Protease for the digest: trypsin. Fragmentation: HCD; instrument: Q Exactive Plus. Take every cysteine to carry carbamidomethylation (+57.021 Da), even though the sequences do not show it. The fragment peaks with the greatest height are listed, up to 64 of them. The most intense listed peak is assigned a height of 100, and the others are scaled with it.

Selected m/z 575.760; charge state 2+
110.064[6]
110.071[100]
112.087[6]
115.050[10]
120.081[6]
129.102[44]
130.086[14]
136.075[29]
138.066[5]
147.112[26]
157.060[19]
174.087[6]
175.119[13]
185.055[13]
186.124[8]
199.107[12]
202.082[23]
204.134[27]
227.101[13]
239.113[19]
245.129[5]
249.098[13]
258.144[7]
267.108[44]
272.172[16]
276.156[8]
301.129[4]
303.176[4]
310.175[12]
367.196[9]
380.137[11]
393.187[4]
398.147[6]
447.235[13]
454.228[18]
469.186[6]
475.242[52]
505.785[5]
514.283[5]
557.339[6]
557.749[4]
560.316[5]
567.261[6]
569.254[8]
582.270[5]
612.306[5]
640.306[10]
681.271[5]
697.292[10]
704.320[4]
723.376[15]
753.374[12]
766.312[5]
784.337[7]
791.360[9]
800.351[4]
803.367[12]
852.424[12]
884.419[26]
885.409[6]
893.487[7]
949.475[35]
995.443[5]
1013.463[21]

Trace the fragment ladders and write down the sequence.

The precursor has m/z 575.760 and charge 2+, which gives a neutral mass of 1149.505 Da.

y ions: C-terminus first, starting mass water plus a proton (19.018):
y1 147.112: +128.094 = K
y2 204.134: +57.022 = G
y3 367.196: +163.062 = Y
y4 454.228: +87.032 = S
y5 569.254: +115.026 = D
y7 753.374: +184.120 = a gap, perhaps A + L/I
y8 884.419: +131.045 = M
y9 1013.463: +129.044 = E
What is left from the last y ion to MH+: 137.05 = H

b series | from N-terminus | start H+ (1.007):
b2 267.108: +266.101 = a gap, perhaps E + H
b3 398.147: +131.039 = M
b4 469.186: +71.039 = A
b5 582.270: +113.084 = L/I
b6 697.292: +115.022 = D
b7 784.337: +87.045 = S
Last b ion to MH+ minus water: 348.17 = an unresolved gap

Record: peptide HEMALDSYGK, matched; mass 1149.512 Da, calculated. The steps do not tell L from I, so the letters chosen there are not shown by the ladders.

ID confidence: probable
Peak assignments: H immonium at 110.071 | b2 at 267.108 | y1-H2O at 129.102 | Y immonium at 136.075 | y2 at 204.134 | y8 at 884.419 | y1 at 147.112 | y9 at 1013.463 | a2 at 239.113 | y4 at 454.228 | y1-NH3 at 130.086 | b2-H2O at 249.098 | y7 at 753.374 | b3-H2O at 380.137 | b6 at 697.292 | y3 at 367.196 | y5 at 569.254 | y2-H2O at 186.124 | b7 at 784.337 | b4 at 469.186 | b3 at 398.147 | y9-H2O at 995.443 | b7-H2O at 766.312 | b5 at 582.270